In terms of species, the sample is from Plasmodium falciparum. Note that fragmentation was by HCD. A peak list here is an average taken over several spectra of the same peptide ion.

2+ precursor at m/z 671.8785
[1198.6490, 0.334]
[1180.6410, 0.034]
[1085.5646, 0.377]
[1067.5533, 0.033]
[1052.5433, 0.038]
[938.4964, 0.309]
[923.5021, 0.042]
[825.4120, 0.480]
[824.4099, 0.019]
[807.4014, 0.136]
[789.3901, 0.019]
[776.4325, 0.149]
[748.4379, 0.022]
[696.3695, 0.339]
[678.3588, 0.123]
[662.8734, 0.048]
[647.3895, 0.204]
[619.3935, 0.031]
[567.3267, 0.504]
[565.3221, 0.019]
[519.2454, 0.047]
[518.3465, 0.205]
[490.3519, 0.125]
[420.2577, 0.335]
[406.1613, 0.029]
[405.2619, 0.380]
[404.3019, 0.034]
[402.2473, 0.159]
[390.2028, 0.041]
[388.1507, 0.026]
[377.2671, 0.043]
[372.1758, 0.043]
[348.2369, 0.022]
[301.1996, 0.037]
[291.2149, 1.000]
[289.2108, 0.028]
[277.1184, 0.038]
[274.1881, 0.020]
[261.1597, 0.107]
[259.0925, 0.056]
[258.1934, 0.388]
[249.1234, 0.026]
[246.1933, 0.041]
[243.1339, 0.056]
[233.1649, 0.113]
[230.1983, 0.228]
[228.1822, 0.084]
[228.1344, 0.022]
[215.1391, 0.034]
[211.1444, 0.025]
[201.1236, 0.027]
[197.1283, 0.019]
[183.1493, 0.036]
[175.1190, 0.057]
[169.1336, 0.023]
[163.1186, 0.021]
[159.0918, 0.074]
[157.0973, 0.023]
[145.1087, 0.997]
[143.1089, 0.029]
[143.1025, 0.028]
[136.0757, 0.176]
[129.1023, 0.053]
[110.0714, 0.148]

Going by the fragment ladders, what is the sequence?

A neutral mass of 1341.742 Da follows from the precursor at m/z 671.8785 with charge 2+.

With water plus a proton (19.018) as the starting point, the y ladder from the C-terminus reads:
y1 291.2149: +272.1971 = K(+144.10)
y2 420.2577: +129.0428 = E
y3 567.3267: +147.0690 = F
y4 696.3695: +129.0428 = E
y5 825.4120: +129.0425 = E
y6 938.4964: +113.0844 = L/I
y7 1085.5646: +147.0682 = F
Intact peptide (MH+) less the final y ion: 257.19 = L/I with the terminal +144.10

b ladder, starting at 1.007 for a proton, read from the N-terminus:
b1 258.1934: +257.1861 = L/I with the terminal +144.10
b2 405.2619: +147.0685 = F
b3 518.3465: +113.0846 = L/I
b4 647.3895: +129.0430 = E
b5 776.4325: +129.0430 = E
b6 923.5021: +147.0696 = F
b7 1052.5433: +129.0412 = E
MH+ minus water minus the last b ion: 272.20 = K(+144.10)

The assignment is [iTRAQ4plex]-LFIEEFEK[iTRAQ4plex], and calculation gives its mass as 1341.742 Da. Caveat: nothing in these steps tells L from I.

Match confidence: near certain, 99%
Explained peaks:
cleaved tag: 145.1087
internal IE-CO: 215.1391
a1: 230.1983
internal FI-CO: 233.1649
internal IE: 243.1339
internal EF-CO: 249.1234
b1: 258.1934
internal EE: 259.0925
internal FI: 261.1597
y1-NH3: 274.1881
internal EF: 277.1184
y1: 291.2149
internal IEE: 372.1758
a2: 377.2671
internal EEF-H2O: 388.1507
internal FIE: 390.2028
y2-H2O: 402.2473
b2: 405.2619
internal EEF: 406.1613
y2: 420.2577
a3: 490.3519
b3: 518.3465
internal FIEE: 519.2454
y3: 567.3267
a4: 619.3935
b4: 647.3895
precursor-H2O(2+): 662.8734
y4-H2O: 678.3588
y4: 696.3695
a5: 748.4379
b5: 776.4325
y5-H2O: 807.4014
y5: 825.4120
b6: 923.5021
y6: 938.4964
b7: 1052.5433
y7-H2O: 1067.5533
y7: 1085.5646